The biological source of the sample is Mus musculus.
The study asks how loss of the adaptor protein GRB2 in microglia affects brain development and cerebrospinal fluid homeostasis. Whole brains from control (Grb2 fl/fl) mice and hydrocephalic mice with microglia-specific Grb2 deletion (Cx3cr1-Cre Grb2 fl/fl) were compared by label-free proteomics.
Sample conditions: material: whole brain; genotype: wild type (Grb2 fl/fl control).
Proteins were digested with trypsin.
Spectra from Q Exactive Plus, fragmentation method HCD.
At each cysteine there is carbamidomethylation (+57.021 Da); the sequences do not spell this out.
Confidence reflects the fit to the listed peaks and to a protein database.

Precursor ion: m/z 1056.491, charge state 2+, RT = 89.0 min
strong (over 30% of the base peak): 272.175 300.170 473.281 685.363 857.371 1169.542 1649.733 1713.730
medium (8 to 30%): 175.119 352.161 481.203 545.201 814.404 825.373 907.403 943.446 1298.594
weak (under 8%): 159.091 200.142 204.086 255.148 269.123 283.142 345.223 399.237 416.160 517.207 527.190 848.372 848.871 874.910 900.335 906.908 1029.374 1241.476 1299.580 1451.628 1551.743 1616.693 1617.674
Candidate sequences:
  WIVPGGGM(ox)EPEEEPDGAAVR: 99%
Chemical formula: C91H138N24O32S | Theoretical neutral mass: 2110.9630 Da | Matched intensity: 89% | Bonds covered: 11 of 19 | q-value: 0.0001 | Protein's organism: Mus musculus | Measured neutral mass: 2110.967 Da | Stretches of unproven order: W1-I2, G5-M8, P10-E11, P14-D15, G16-A17, A18-V19
Fragment assignments:
159.091  imm(W)
175.119  y(1)
269.123  internal PGGG
272.175  a(2)
300.170  b(2)
345.223  y(3)
399.237  b(3)
416.160  internal PGGGM(ox)
473.281  y(5)
545.201  internal PGGGM(ox)E
685.363  y(7)
814.404  b(8)
825.373  y(17)-CH4SO^2
848.372  y(17)-H2O^2
848.871  y(17)-NH3^2
857.371  y(17)^2
874.910  y(18)-CH4SO^2
906.908  y(18)^2
907.403  y(18)^2 M+1
943.446  b(9)
1169.542  b(11)
1298.594  b(12)
1616.693  y(16)
1649.733  y(17)-CH4SO
1713.730  y(17)